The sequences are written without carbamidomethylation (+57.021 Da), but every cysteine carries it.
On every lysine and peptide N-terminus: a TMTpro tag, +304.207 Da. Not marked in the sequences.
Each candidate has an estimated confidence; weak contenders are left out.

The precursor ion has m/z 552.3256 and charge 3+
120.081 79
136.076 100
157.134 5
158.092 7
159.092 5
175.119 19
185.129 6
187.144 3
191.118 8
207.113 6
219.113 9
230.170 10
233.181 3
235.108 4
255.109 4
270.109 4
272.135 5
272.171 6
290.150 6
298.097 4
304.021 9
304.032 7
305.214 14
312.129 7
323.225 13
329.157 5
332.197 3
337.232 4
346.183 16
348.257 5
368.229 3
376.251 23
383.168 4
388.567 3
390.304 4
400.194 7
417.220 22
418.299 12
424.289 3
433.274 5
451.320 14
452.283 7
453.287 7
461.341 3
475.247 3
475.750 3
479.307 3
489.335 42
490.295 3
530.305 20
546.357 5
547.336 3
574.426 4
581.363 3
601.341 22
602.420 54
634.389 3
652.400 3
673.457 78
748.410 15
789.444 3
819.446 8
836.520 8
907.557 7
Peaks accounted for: 175.119 y1+ +R; 346.183 y3+ +GN; 417.220 y4+ +A; 530.305 y5+ +L; 601.341 y6+ +A; 748.410 y7+ +F; 819.446 y8+ +A; 376.251 b1+ +A; 489.335 b2+ +L; 602.420 b3+ +L; 673.457 b4+ +A; 836.520 b5+ +Y; 907.557 b6+ +A; 158.092 y1-NH3+; 272.135 y2-NH3+; 329.157 y3-NH3+; 400.194 y4-NH3+; 348.257 a1+; 461.341 a2+; 574.426 a3+; 157.134 int. LA-CO; 185.129 int. LA; 191.118 int. AF-CO; 207.113 int. AY-CO; 219.113 int. AF; 235.108 int. AY; 290.150 int. AFA; 332.197 int. FAL; 120.081 F immonium; 136.076 Y immonium; 305.214 whole tag
Sequence: ALLAYAFALAGNR (firm, 99%)
Modified residues: only the fixed ones
Formula: C71[13C]7H124N18[15N]2O19
Calculated monoisotopic mass: 1653.9527 Da
Mass error: +1.4 ppm
Share of listed intensity explained: 78%
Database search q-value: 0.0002
Stretches of unproven order: G11-N12

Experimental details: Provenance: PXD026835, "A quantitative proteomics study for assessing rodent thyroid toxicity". The sample under study is from Rattus norvegicus. Tissue lysed in RIPA buffer with inhibitors; SP3 digestion with trypsin; TMTpro 16-plex labelling; two fractions; nano-LC (UltiMate 3000, NanoMate ESI) on Q Exactive HF, top-15 data-dependent acquisition. Recorded for this sample: strain: Wistar (RjHan:WI), male; material: liver; fraction: 1. Cleavage enzyme: trypsin. Spectra were acquired by HCD fragmentation; the instrument was Q Exactive HF.